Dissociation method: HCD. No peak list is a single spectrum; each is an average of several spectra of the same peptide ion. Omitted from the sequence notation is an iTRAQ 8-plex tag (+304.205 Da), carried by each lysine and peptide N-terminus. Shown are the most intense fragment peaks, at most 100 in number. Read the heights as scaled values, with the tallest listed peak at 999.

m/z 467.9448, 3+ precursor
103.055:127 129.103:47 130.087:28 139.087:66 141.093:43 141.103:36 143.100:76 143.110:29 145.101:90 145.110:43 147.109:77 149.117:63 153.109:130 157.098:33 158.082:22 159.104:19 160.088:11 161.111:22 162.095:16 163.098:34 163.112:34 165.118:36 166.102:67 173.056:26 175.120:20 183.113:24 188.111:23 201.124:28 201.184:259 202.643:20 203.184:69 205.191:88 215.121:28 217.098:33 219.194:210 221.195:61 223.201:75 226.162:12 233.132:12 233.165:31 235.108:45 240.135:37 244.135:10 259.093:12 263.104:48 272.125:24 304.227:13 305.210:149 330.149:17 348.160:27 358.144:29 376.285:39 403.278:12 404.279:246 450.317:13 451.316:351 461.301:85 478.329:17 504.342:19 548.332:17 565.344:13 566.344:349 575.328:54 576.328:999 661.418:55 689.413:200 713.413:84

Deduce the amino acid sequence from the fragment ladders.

For precursor m/z 467.9448 and charge 3+: neutral mass 1400.813 Da.

y ions, from the C-terminus, starting at water plus a proton (19.018):
y1 451.316: +432.298 = K(+304.21)
y2 566.344: +115.028 = D
y3 713.413: +147.069 = F
From: last y ion; to: whole peptide (MH+); difference: 688.41 = a gap, left open

For the b series, read from the N-terminus and start from a proton (1.007):
b1 404.279: +403.272 = V with the terminal +304.21
b2 461.301: +57.022 = G
b3 576.328: +115.027 = D
b4 689.413: +113.085 = L/I
Last b ion to whole peptide (MH+, less water): 694.40 = a gap, left open

Peptide matched to the spectrum: VGDLFDK, computed mass 1400.812 Da. Telling L from I takes more than these masses.

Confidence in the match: firm, 99%
Matched peaks: int GD at 173.056 | y1^2 at 226.162 | int FD-CO at 235.108 | int FD at 263.104 | whole tag at 305.210 | a1 at 376.285 | b1 at 404.279 | y1 at 451.316 | b2 at 461.301 | a3 at 548.332 | y2 at 566.344 | b3 at 576.328 | a4 at 661.418 | b4 at 689.413 | y3 at 713.413